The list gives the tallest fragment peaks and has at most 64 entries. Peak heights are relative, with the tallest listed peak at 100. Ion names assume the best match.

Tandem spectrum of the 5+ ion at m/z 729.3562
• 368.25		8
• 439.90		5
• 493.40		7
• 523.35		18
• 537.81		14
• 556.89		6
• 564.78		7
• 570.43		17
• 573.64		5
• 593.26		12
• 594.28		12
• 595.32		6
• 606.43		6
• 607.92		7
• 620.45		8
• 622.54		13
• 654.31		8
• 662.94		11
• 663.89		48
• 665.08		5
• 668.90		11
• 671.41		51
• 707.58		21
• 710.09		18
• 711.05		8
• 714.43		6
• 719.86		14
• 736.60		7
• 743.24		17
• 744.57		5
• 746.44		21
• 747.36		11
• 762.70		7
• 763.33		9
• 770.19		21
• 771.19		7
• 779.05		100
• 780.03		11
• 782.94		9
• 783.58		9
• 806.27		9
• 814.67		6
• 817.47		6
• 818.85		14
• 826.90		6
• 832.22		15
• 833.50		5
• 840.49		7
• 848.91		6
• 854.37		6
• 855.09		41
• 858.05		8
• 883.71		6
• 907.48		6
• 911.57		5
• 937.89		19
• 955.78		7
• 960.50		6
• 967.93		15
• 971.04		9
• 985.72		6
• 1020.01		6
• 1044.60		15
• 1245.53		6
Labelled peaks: 779.05 = b15^2+; 671.41 = y14^2+; 855.09 = y19^2+; 707.58 = y7; 523.35 = y5; 710.09 = precursor-98^5+; 967.93 = b19^2+; 594.28 = y6; 806.27 = y19-98^2+ or y18^2+; 595.32 = y6 isotope; 439.90 = y9^2+
Proposed sequence: IATFVSNVPQEADLAPAPLPGAAAPGAS(+79.97)AGNLAGM(+15.99)GDK 90%
Modified residues: phosphorylation on S28 and oxidation on M35
Molecular formula: C155H249N42O55PS
Calculated monoisotopic mass: 3641.7437 Da
Bond coverage: 7 of 37
Observed mass: 3641.745 Da
Order taken from the database: I1-A15, P16-L19, P20-A24, P25-A29, G30-N31, G34-K38

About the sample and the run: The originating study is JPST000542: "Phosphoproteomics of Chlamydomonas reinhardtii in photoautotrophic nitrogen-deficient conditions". Sample conditions: organism: Chlamydomonas reinhardtii; material: cells; genotype: wild type; medium: photoautotrophic, nitrogen-deficient, air with 5% CO2. Proteolysis was carried out with trypsin. MS/MS acquired on LTQ Orbitrap. Fragment masses are of low resolution, good to about 0.5 m/z.